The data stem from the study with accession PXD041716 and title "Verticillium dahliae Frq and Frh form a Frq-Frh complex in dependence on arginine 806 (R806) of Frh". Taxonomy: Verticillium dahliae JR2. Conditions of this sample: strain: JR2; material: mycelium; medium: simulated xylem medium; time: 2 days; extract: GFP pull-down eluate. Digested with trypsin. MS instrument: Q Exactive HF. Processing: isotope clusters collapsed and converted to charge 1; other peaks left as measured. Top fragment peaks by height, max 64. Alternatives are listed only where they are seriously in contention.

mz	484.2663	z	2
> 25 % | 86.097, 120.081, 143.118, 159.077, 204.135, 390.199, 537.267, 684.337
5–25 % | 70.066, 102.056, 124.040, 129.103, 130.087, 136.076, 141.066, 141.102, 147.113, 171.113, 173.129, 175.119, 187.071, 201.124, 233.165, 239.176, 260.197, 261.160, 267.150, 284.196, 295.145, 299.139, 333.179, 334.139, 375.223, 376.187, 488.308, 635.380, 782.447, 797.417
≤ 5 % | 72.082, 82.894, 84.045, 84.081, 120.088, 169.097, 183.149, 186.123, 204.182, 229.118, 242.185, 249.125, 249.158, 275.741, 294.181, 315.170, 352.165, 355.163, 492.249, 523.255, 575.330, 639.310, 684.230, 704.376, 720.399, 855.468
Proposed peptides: {"GLLFFGE[Carbamidomethyl]K": 0.75}
Fragment annotation: 84.081 [immonium K-NH3], 86.097 [immonium L/I], 120.081 [immonium F], 129.103 [y1-H2O], 130.087 [y1-NH3], 143.118 [a2], 147.113 [y1], 171.113 [b2], 233.165 [internal LF-CO], 261.160 [internal LF], 267.150 [internal FF-CO], 284.196 [b3], 295.145 [internal FF], 315.170 [y2-H2O], 333.179 [y2], 352.165 [internal FFG], 390.199 [y3], 537.267 [y4], 684.337 [y5], 797.417 [y6]